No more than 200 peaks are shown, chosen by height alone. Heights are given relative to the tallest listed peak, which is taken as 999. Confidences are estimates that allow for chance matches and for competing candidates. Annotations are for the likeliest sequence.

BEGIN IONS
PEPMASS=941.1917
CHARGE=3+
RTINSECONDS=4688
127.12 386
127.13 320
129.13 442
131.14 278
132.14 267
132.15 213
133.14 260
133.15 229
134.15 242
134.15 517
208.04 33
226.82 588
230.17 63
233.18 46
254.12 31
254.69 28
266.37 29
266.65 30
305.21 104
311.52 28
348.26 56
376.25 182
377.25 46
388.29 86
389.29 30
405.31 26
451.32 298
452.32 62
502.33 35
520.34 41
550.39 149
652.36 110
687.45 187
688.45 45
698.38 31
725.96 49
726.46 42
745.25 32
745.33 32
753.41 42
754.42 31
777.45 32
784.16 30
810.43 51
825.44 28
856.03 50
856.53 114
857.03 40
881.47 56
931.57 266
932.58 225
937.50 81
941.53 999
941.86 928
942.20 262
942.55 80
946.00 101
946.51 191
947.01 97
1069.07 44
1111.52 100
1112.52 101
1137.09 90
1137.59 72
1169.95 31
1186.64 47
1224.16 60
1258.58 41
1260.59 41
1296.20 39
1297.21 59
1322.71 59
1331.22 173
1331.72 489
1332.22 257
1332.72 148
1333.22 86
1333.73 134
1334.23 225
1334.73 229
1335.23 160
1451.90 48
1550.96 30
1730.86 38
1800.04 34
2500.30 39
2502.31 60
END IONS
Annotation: 451.32 y1+ | 550.39 y2+ | 687.45 y3+ | 931.57 y5+ | 725.96 y7++ | 856.03 y9++ | 376.25 b1+ | 652.36 b3+ | 753.41 b4+ | 810.43 b5+ | 881.47 b6+ | 1111.52 b8+ | 1258.58 b9+ | 946.00 b12++ | 937.50 b12-NH3++ | 348.26 a1+ | 305.21 whole tag | 127.12 reporter ion | 127.13 reporter ion | 129.13 reporter ion | 131.14 reporter ion | 132.14 reporter ion | 132.15 reporter ion | 133.14 reporter ion | 133.15 reporter ion | 134.15 reporter ion | 134.15 reporter ion | 377.25 b1+ 13C | 452.32 y1+ 13C | 688.45 y3+ 13C | 726.46 y7++ 13C | 754.42 b4+ 13C | 932.58 y5+ 13C | 946.51 b12++ 13C | 947.01 b12++ 13C2 | 1112.52 b8+ 13C
Potential peptides:
  (tmtpro)-AFETGADDFISK(tmtpro)PFHVK(tmtpro), 0.99
Calculated mass: 2820.5632 Da
Error: -3.5 ppm
Intensity explained: 48%
Bonds covered: 12 of 16
Protein: Two-component response regulator (Bd0233, Q6MR66)
Observed mass: 2820.553 Da
Order not shown by the fragments: F2-E3, S11-K12, P13-F14

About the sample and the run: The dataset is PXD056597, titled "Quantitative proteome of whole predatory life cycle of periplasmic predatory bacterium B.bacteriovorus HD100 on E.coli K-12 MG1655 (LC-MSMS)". Taxon: Bdellovibrio bacteriovorus HD100. Recorded for this sample: strain: HD100 and K-12 MG1655; material: cell pellet; genotype: wild type; medium: Ca/HEPES buffer. The digesting enzyme was trypsin. Spectrometer: Orbitrap Fusion Lumos.